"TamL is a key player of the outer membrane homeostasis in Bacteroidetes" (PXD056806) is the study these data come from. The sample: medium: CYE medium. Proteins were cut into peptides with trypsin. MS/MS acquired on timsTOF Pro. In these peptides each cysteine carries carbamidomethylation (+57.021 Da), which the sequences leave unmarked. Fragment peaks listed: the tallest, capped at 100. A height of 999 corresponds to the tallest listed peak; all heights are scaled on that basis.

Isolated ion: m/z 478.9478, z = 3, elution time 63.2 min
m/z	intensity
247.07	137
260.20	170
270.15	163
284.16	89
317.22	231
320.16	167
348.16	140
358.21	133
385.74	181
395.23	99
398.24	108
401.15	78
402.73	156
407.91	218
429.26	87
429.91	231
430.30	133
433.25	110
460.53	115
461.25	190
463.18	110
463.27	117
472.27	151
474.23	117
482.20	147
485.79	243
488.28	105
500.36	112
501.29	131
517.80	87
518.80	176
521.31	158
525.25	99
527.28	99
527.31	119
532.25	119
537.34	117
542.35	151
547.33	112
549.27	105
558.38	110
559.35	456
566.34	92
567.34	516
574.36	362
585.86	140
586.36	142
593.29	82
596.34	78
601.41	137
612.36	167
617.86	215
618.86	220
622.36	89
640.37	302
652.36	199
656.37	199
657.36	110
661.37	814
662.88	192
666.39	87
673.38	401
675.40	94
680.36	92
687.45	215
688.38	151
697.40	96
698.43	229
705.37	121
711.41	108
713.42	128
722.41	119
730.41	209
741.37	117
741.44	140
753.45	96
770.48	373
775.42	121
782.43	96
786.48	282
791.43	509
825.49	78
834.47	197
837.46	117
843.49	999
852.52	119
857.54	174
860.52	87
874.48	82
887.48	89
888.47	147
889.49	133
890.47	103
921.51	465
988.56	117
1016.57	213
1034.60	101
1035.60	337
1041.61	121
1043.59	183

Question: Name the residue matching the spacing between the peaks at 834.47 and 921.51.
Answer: With a residue mass of 87.03, serine (S) matches the gap of 87.04.

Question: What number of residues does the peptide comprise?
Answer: Its length is 13 residues.

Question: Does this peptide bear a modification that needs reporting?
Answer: Yes, as follows: oxidation on M7.

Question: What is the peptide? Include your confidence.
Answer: LSTVISM[+15.9949]IDKLAK
How sure: 0.99

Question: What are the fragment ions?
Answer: 574.36 = y5, 687.45 = y6, 834.47 = y7, 921.51 = y8, 461.25 = y8(2+), 1034.60 = y9, 517.80 = y9(2+), 567.34 = y10(2+), 617.86 = y11(2+), 661.37 = y12(2+), 770.48 = y7-CH4SO, 1016.57 = y9-H2O, 585.86 = y11-CH4SO(2+), 652.36 = y12-H2O(2+), 284.16 = b3-H2O, 348.16 = int ISM[+15.9949], 586.36 = y11-CH4SO(2+) iso1

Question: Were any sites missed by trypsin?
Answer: Missed cleavage count: 1; located after K10.

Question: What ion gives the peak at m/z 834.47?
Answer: You are looking at y7 at m/z 834.47, which corresponds to the last 7 residues (MIDKLAK), charge 1+.